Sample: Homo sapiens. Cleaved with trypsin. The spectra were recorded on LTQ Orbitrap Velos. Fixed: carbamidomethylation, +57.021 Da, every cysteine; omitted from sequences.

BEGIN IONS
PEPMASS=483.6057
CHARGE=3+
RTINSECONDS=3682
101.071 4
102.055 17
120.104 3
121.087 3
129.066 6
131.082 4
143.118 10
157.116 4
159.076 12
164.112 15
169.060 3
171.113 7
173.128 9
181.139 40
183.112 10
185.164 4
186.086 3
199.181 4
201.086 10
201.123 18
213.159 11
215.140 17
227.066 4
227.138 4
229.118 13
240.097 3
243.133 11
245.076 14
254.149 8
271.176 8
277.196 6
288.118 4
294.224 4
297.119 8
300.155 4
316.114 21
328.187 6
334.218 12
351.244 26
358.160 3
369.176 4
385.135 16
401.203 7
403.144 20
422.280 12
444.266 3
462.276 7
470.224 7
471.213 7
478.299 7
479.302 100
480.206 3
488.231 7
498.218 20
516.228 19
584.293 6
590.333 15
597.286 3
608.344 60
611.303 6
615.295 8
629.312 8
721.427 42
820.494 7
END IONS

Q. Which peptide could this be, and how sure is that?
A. LSAEDLVLEGAGLR[+6.0201] - confident, 99%

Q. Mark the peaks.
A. 101.071 int GA-CO | 102.055 imm E | 129.066 int GA | 131.082 int SA-CO | 143.118 int GL-CO | 159.076 int SA | 164.112 y1-NH3 | 171.113 int GL | 173.128 a2 | 181.139 y1 | 183.112 b2-H2O | 185.164 int LV-CO | 186.086 int GAG | 201.086 int AE | 201.123 b2 | 213.159 int LV | 215.140 int LE-CO | 227.066 int ED-H2O | 229.118 int DL | 243.133 int LE | 245.076 int ED | 254.149 b3-H2O | 277.196 y2-NH3 | 288.118 int SAE | 294.224 y2 | 300.155 int LEG | 316.114 int AED | 328.187 int DLV | 334.218 y3-NH3 | 351.244 y3 | 358.160 int EDL | 401.203 b4 | 403.144 int SAED | 422.280 y4 | 462.276 y5-NH3 | 479.302 y5 | 488.231 a5 | 498.218 b5-H2O | 516.228 b5 | 590.333 y6-H2O | 608.344 y6 | 611.303 b6-H2O | 629.312 b6 | 721.427 y7 | 820.494 y8

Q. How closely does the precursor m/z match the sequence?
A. m/z (calc) = 483.6065; error = -1.7 ppm.

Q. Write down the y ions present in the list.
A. y1, y2, y3, y4, y5, y6, y7 and y8.

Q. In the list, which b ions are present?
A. b2, b4, b5 and b6.